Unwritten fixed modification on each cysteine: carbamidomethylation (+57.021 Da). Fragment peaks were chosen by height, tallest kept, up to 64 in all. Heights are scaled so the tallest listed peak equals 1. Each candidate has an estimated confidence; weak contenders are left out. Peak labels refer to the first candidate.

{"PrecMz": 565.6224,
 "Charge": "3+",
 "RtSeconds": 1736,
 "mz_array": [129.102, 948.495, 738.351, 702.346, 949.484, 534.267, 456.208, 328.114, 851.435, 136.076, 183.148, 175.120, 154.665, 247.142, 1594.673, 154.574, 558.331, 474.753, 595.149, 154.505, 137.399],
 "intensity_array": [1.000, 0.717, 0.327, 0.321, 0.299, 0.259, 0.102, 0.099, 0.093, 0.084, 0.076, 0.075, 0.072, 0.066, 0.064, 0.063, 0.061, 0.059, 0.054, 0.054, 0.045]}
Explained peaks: immonium Y 136.076 | y1 175.120 | internal-PDD 328.114 | internal-PDDK 456.208 | y8(2+) 474.753 | y4 534.267 | y12(2+) 702.346 | y6 738.351 | y7 851.435 | y8 948.495
First choice: KYPDDKPLGFPFDR
Assignment confidence: 90%
Chemical formula: C80H115N19O22
Calculated monoisotopic mass: 1693.8464 Da
Matched intensity: 54%
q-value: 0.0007
Order taken from the database: K1-Y2, P3-K6, G9-F10, P11-D13

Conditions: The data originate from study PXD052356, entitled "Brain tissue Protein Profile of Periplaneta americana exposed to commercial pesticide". Source organism: Periplaneta americana. Proteome of brain tissue from American cockroaches killed by exposure to a commercial pesticide (Laxman Rekha) was profiled to identify proteins expressed under pesticide stress. A single pooled brain lysate from treated insects was analysed. Conditions of this sample: material: brain tissue; treatment: commercial pesticide (Laxman Rekha). The peptides come from proteins digested with trypsin. Peptides were fragmented with HCD and the spectra were recorded on Q Exactive.